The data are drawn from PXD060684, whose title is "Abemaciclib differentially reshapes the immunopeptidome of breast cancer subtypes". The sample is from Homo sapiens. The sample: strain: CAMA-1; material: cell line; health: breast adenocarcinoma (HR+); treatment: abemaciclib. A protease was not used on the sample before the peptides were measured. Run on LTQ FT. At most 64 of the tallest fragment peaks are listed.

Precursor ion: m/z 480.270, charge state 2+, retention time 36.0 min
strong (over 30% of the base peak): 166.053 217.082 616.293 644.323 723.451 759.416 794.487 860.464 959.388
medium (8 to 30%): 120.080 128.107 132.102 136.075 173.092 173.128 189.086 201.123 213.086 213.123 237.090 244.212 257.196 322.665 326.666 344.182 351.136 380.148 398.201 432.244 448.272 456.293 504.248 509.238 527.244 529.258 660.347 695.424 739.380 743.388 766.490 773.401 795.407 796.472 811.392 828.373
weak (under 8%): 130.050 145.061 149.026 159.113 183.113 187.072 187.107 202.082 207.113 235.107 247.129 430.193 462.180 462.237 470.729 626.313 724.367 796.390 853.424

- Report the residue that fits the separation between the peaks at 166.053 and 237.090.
  The gap comes to 71.037. The residue that fits is alanine (A), residue mass 71.037.

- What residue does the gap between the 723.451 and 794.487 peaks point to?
  The difference is 71.036, which corresponds to alanine (A), residue mass 71.037.

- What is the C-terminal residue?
  The residue is methionine (M).

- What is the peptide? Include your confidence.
  VTVRPGLAM[+15.9949]
Chance of being right: 0.99

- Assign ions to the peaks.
  - 166.053: y1
- 173.092: y2-CH4SO
- 173.128: a2
- 183.113: b2-H2O
- 201.123: b2
- 237.090: y2
- 448.272: precursor-CH4SO^2
- 456.293: b4
- 504.248: y5
- 660.347: y6
- 723.451: b7
- 759.416: y7
- 766.490: a8
- 794.487: b8
- 860.464: y8

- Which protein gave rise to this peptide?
  D-dopachrome decarboxylase (DDT, P30046), residues 40 to 48; it is shared, with other genes numbering 1.

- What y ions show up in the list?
  y1, y2, y5, y6, y7 and y8.

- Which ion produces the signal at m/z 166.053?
  The peak at m/z 166.053 is y1: the last residue (M), charge 1+.